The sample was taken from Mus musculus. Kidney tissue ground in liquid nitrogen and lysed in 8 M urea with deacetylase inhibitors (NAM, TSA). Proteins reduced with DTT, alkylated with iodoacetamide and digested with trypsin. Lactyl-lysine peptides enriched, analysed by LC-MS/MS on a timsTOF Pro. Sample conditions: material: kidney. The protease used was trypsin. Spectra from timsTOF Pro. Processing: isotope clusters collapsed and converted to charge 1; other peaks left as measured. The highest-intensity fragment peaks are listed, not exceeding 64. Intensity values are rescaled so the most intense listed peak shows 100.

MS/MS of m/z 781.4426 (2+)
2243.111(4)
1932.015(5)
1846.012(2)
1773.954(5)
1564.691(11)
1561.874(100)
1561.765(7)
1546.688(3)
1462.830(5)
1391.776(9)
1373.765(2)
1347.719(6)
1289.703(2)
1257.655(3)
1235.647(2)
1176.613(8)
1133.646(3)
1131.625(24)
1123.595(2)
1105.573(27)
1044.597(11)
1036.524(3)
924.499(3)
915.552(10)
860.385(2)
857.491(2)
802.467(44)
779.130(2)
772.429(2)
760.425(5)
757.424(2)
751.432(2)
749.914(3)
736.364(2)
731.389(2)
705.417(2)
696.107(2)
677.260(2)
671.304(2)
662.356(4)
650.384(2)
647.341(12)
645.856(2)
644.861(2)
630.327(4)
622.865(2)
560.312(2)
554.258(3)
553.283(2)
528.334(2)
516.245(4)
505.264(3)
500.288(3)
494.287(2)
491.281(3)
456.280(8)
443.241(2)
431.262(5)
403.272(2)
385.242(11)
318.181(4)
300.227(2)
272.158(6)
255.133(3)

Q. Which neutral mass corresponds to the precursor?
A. By the relation M = (m/z − 1.00728) × 2, M is 1560.871 Da.

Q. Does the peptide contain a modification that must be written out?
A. Yes, it is modified: hydroxyisobutyrylation on K9.

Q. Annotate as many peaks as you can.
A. 802.467 y7, 1131.625 y10, 647.341 b6, 1044.597 y9, 915.552 y8, 1391.776 y12, 760.425 b7, 1462.830 y13, 431.262 b4, 318.181 b3, 500.288 b5-H2O, 491.281 y5, 403.272 a4, 622.865 y11++, 1373.765 y12-H2O, 772.429 precursor-H2O++, 705.417 y6, 857.491 b8

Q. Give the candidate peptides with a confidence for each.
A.
1. VAFISELPK[+86.0368]TVSGK	85%
2. another sequence or form	15%

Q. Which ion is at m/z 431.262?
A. mz=431.262; ion=b4; description=the first 4 residues (VAFI), charge 1+

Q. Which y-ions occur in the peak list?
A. y5, y6, y7, y8, y9, y10, y11, y12 and y13.